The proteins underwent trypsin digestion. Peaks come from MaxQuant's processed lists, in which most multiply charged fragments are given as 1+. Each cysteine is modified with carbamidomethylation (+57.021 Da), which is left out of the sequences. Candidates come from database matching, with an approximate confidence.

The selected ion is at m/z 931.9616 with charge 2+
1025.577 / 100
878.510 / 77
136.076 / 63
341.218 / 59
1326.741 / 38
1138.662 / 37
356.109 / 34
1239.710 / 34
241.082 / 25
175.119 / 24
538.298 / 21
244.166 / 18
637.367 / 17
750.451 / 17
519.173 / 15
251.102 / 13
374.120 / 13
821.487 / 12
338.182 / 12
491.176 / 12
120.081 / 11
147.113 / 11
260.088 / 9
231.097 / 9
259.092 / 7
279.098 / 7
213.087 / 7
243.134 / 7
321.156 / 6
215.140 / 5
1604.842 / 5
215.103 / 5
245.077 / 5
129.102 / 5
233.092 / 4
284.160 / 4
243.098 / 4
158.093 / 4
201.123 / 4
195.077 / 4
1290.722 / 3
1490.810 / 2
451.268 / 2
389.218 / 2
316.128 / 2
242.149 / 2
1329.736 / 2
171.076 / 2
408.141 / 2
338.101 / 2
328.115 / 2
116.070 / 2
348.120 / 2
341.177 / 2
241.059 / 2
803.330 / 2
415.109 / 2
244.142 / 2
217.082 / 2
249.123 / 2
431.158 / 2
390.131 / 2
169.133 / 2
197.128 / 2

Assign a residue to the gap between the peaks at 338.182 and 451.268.
The residue mass of leucine or isoleucine (L/I) is 113.084, which matches the gap of 113.086.

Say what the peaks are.
y9	1025.577
y8	878.510
immonium Y	136.076
int GAIV	341.218
y12	1326.741
y10	1138.662
b3-H2O	356.109
y11	1239.710
b2-H2O	241.082
y1	175.119
y4	538.298
y5	637.367
y6	750.451
b4-H2O	519.173
int YS	251.102
b3	374.120
y7	821.487
y2	338.182
immonium F	120.081
a2	231.097
b2	259.092
int DY	279.098
y2-NH3	321.156
int TL	215.140
y14	1604.842
int ED	245.077
int YS-H2O	233.092
y1-NH3	158.093
int SI	201.123
y3	451.268
int LFGA	389.218
int GAI	242.149
int EDY	408.141
int ED-CO	217.082
int EDY-H2O	390.131
int TL-H2O	197.128

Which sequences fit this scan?
EEDYSTLFGAIVSIYR, 99%

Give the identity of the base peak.
At m/z 1025.577: y9, corresponding to the last 9 residues (FGAIVSIYR), charge 1+.

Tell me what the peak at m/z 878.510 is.
For m/z 878.510, the assignment is y8: the last 8 residues (GAIVSIYR), charge 1+.